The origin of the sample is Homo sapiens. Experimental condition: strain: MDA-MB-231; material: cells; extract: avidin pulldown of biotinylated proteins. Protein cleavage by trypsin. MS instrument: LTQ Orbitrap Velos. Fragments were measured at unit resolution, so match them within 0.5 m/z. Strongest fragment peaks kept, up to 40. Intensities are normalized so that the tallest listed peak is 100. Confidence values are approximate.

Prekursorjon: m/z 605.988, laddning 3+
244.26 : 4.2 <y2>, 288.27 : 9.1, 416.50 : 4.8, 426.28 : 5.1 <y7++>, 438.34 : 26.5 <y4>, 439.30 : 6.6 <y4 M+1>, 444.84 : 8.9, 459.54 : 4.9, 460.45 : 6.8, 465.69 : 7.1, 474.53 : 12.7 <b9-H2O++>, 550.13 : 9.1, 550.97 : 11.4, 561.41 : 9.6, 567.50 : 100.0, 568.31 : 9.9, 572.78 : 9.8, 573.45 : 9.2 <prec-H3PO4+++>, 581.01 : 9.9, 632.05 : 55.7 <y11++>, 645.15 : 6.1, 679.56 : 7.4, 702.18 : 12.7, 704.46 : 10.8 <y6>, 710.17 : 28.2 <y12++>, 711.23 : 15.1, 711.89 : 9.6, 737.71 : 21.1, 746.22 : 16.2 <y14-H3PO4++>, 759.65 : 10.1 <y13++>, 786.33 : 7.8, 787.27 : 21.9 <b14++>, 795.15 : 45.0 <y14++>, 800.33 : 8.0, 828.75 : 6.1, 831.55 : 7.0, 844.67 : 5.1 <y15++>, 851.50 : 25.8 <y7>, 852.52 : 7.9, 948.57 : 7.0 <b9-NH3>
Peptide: QVAVRPQSVFVS(+79.97)PPPK
How sure: probable, 95%
Elemental formula: C80H131N22O24P
Calculated mass: 1814.9444 Da
Bonds covered: 9 of 15
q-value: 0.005
Organism: Homo sapiens
Measured neutral mass: 1814.942 Da